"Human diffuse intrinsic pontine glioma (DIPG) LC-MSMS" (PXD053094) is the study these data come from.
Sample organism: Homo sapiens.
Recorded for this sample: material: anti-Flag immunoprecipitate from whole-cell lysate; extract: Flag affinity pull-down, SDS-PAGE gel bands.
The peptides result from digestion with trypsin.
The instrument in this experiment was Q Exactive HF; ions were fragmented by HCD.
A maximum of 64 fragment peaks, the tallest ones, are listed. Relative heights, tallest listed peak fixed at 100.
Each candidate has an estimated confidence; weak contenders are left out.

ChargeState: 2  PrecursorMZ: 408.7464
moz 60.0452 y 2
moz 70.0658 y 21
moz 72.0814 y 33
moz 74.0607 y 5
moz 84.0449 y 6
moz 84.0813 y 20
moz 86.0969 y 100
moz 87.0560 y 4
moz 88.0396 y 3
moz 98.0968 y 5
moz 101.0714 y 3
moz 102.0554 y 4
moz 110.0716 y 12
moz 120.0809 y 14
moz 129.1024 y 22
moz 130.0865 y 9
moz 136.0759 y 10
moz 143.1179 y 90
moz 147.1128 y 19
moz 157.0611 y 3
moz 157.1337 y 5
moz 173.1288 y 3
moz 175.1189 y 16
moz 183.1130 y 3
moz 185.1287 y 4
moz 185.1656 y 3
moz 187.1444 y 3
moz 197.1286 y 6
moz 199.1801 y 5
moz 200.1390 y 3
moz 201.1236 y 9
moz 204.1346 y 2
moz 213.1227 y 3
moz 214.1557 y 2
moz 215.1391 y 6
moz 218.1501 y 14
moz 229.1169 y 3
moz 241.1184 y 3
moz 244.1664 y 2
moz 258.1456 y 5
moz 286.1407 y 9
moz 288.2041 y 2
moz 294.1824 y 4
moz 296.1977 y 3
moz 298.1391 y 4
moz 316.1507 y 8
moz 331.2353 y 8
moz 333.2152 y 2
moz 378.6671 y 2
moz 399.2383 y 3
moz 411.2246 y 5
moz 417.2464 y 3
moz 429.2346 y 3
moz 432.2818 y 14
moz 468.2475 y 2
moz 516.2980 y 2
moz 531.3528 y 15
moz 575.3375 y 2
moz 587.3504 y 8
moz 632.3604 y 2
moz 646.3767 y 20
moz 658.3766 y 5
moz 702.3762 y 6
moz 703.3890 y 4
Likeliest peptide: [+57.0215]-LDVTLAK [more likely than not]
Precursor neutral mass: 815.478 Da
Annotated peaks: 147.11 is y1; 218.15 is y2; 331.24 is y3; 432.28 is y4; 531.35 is y5; 646.38 is y6; 286.14 is b2; 129.10 is y1-H2O; 130.09 is y1-NH3; 200.14 is y2-H2O; 201.12 is y2-NH3; 468.25 is b4-H2O; 143.12 is a1; 258.15 is a2; 157.13 is internal-LA-CO; 185.13 is internal-LA; 187.14 is internal-TL-CO; 197.13 is internal-TL-H2O; 215.14 is internal-TL; 298.14 is internal-DVT-H2O; 316.15 is internal-DVT; 429.23 is internal-DVTL; 72.08 is imm. V; 74.06 is imm. T; 84.08 is imm. K-NH3; 86.10 is imm. L/I; 88.04 is imm. D